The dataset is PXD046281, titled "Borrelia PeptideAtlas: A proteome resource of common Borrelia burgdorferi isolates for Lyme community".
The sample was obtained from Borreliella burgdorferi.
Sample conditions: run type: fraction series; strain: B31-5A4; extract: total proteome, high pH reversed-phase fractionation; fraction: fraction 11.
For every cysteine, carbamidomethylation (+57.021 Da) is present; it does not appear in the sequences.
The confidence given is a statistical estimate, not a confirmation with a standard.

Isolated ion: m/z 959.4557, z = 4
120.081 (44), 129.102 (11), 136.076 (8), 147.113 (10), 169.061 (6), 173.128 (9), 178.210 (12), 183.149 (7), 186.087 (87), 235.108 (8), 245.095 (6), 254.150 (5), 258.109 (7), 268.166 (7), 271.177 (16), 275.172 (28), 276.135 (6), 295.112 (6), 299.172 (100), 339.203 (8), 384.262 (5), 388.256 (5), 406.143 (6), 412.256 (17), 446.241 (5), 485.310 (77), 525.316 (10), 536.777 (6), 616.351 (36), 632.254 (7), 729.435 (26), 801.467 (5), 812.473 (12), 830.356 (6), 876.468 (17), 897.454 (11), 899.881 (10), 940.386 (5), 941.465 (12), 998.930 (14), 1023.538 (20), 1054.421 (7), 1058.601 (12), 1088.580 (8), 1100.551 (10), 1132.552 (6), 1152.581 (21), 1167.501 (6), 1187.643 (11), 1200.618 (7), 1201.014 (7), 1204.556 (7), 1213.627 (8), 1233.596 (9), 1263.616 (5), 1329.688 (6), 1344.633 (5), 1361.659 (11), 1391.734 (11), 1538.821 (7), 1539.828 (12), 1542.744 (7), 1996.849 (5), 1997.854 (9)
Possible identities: not identified
Measured neutral mass: 3833.794 Da